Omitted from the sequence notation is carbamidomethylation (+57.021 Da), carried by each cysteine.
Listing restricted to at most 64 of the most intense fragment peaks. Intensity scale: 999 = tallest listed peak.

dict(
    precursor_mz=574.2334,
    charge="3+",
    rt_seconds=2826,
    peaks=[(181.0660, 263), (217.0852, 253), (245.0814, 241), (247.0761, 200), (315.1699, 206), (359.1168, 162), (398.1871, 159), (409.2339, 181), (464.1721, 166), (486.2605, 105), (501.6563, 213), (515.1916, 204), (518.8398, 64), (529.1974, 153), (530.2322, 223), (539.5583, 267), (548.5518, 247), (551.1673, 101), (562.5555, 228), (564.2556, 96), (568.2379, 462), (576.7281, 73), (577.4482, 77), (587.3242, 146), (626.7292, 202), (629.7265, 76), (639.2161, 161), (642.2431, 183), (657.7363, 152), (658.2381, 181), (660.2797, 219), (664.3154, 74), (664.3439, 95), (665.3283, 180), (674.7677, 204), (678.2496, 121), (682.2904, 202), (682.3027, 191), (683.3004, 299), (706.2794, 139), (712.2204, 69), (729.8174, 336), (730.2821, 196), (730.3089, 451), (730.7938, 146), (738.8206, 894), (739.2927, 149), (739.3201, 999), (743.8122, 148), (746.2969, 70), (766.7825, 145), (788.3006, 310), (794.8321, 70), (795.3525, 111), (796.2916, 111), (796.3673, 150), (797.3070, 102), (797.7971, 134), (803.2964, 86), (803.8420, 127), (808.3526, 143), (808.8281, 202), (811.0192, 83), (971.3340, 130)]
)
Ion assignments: -
Match: none found
Observed mass: 1719.678 Da

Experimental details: Sample species: Homo sapiens. Sample conditions: material: esophagogastric junction tissue. Proteolysis was carried out with trypsin. Acquisition instrument: autoflex.